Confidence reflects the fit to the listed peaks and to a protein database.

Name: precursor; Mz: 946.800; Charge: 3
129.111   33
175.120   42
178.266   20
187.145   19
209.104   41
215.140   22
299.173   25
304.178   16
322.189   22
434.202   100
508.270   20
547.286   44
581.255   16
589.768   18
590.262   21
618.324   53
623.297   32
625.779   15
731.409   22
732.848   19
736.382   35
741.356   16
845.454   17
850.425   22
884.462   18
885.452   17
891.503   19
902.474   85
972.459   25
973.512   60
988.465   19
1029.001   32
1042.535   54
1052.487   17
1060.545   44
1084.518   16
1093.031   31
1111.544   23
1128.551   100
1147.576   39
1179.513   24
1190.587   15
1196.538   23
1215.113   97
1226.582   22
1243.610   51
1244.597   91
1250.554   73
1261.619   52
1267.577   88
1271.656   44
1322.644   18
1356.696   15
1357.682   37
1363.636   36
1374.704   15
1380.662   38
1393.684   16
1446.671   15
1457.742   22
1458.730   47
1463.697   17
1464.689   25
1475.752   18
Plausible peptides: none found
Neutral mass: 2837.378 Da

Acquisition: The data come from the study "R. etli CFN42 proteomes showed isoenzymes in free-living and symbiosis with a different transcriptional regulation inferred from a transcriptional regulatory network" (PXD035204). The sample derives from Rhizobium etli CFN 42. Sample conditions: strain: CFN42; material: bacteroids from root nodules; setting: symbiosis with Phaseolus vulgaris; time: 18 days post-inoculation. Protease for the digest: trypsin. Instrument and fragmentation method: LTQ, HCD.